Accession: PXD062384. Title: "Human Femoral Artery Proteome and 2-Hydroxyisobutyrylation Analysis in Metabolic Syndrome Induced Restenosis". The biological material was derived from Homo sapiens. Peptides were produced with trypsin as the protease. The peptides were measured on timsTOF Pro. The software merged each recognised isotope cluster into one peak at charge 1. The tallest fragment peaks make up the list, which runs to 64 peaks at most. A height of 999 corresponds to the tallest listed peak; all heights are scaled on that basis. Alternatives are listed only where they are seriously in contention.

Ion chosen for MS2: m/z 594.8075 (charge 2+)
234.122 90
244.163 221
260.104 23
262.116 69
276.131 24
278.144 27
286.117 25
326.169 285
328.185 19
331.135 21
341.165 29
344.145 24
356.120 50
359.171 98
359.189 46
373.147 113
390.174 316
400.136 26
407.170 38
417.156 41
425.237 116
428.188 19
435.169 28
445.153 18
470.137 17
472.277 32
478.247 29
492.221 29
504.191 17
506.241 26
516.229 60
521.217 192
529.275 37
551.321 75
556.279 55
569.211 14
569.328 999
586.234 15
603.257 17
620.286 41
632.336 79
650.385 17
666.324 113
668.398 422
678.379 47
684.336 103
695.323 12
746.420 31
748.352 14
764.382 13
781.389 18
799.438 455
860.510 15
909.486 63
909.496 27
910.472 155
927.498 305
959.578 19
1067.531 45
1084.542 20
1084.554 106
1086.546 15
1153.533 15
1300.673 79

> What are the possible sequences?
NFQMVPLDPK
Certainty: 0.99
Could also be: n/a

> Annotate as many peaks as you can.
244.163 = y2; 359.189 = y3; 472.277 = y4; 569.328 = y5; 668.398 = y6; 799.438 = y7; 927.498 = y8; 262.116 = b2; 390.174 = b3; 521.217 = b4; 620.286 = b5; 551.321 = y5-H2O; 650.385 = y6-H2O; 909.486 = y8-H2O; 910.472 = y8-NH3; 529.275 = y9-NH3++; 373.147 = b3-NH3; 504.191 = b4-NH3; 603.257 = b5-NH3; 234.122 = a2; 260.104 = internal QM; 326.169 = internal PLD; 359.171 = internal QMV; 425.237 = internal VPLD; 506.241 = internal FQMV

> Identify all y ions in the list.
y2, y3, y4, y5, y6, y7 and y8.

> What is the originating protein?
Thrombospondin-2 (THBS2, P35442), residues 961 to 970.